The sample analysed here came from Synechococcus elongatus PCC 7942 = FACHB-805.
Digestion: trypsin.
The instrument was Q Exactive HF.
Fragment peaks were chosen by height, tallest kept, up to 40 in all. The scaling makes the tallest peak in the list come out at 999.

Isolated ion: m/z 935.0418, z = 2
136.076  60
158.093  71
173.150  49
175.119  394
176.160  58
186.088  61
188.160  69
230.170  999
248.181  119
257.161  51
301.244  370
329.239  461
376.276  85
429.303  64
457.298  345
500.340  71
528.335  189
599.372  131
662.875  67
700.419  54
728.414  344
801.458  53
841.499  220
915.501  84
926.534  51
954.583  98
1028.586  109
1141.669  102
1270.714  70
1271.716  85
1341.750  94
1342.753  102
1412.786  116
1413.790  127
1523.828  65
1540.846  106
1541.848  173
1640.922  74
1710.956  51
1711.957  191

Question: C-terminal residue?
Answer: R (arginine).

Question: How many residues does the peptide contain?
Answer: 16 amino acid residues.

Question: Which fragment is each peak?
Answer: 175.12 (y1+ +R), 801.46 (y8+), 915.50 (y9+ +N), 1028.59 (y10+ +I), 1141.67 (y11+ +I), 1270.71 (y12+ +E), 1341.75 (y13+ +A), 1412.79 (y14+ +A), 1540.85 (y15+ +Q), 329.24 (b1+ +[+229.1629]-V), 457.30 (b2+ +Q), 528.34 (b3+ +A), 599.37 (b4+ +A), 728.41 (b5+ +E), 841.50 (b6+ +I), 954.58 (b7+ +I), 158.09 (y1-NH3+), 257.16 (y2-NH3+), 1523.83 (y15-NH3+), 301.24 (a1+), 429.30 (a2+), 500.34 (a3+), 700.42 (a5+), 926.53 (parent-NH3++), 186.09 (NA internal), 230.17 (tag ion), 1271.72 (y12+ M+1), 1342.75 (y13+ M+1), 1413.79 (y14+ M+1), 1541.85 (y15+ M+1)

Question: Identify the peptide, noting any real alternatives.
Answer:
1) [+229.1629]-VQAAEIINANAASLVR [99%]

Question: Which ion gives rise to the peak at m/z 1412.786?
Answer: At m/z 1412.786 the ion is y14+, which denotes the last 14 residues (AAEIINANAASLVR), charge 1+.

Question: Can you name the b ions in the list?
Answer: b1, b2, b3, b4, b5, b6 and b7.

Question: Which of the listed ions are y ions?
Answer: y1, y8, y9, y10, y11, y12, y13, y14 and y15.